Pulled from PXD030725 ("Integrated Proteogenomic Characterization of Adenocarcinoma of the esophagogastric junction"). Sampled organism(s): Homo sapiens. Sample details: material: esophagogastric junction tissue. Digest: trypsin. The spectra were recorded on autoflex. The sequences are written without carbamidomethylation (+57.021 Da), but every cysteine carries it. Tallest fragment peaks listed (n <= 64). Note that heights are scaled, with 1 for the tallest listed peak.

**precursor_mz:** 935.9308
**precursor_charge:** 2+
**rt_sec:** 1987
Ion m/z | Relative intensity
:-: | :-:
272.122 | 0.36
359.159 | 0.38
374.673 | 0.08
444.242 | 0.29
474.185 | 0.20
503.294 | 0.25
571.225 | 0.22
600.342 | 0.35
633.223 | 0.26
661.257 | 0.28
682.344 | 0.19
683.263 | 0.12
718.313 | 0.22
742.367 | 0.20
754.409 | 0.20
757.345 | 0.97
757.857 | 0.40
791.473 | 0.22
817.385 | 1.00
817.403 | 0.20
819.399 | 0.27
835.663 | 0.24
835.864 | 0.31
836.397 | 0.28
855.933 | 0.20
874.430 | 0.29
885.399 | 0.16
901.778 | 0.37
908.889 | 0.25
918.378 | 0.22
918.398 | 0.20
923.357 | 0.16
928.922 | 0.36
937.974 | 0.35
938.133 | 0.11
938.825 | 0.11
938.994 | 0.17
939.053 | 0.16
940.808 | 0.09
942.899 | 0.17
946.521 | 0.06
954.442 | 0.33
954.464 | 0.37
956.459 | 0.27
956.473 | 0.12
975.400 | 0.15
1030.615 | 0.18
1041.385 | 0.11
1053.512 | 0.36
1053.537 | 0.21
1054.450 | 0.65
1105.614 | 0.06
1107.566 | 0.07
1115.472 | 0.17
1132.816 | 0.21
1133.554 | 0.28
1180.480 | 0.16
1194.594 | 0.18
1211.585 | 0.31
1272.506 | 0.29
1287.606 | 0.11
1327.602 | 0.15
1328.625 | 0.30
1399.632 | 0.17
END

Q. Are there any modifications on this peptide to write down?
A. None.

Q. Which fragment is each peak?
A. b3 272.122 | b4 359.159 | y4 503.294 | y5 600.342 | y6-H2O 742.367 | y7 817.403 | y8 954.464 | y9 1053.537 | b10 1054.450 | y11 1211.585

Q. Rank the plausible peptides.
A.
1) AEASWDSAVHGCPQLSR, 0.99

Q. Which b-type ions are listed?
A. b3, b4 and b10.

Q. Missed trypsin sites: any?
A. None.

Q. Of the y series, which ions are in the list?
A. y4, y5, y7, y8, y9 and y11.